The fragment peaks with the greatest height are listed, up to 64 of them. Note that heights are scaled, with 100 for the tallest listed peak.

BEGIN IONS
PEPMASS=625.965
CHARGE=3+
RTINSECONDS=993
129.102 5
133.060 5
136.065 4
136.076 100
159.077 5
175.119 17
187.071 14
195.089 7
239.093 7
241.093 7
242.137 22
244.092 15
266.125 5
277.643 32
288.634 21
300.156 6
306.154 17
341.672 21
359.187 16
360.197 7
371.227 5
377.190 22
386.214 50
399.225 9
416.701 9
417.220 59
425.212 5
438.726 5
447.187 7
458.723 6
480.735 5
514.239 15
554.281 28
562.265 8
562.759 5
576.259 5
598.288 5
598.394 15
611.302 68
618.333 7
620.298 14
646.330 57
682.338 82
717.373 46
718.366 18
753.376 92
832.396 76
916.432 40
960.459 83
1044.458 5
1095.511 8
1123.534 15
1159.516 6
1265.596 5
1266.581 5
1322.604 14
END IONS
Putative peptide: RGTAPYADQYAAGHGGAGR
Estimated confidence: confident
Close rivals: none in contention
Molecular formula: C79H118N28O26
Explained intensity: 87%
Species: Frankia alni
Order not shown by the fragments: R1-A4, G16-G18
Fragment assignments: 175.119 y1+ | 360.197 y4+ | 417.220 y5+ | 554.281 y6+ | 277.643 y6++ | 611.302 y7+ | 306.154 y7++ | 682.338 y8+ | 341.672 y8++ | 753.376 y9+ | 377.190 y9++ | 916.432 y10+ | 458.723 y10++ | 1159.516 y12+ | 386.214 b4+ | 242.137 b5++ | 646.330 b6+ | 717.373 b7+ | 359.187 b7++ | 832.396 b8+ | 416.701 b8++ | 960.459 b9+ | 480.735 b9++ | 562.265 b10++ | 1265.596 b12+ | 1322.604 b13+ | 514.239 y11-NH3++ | 618.333 a6+ | 620.298 p-NH3+++ | 159.077 internal-GT | 187.071 internal-AD | 195.089 internal-GH | 244.092 internal-DQ | 266.125 internal-AGH | 447.187 internal-PYAD | 136.076 Y immonium

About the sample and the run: Sample origin: Frankia alni ACN14a. Conditions of this sample: strain: ACN14a. Cleavage enzyme: trypsin. The peptides were measured on Q Exactive.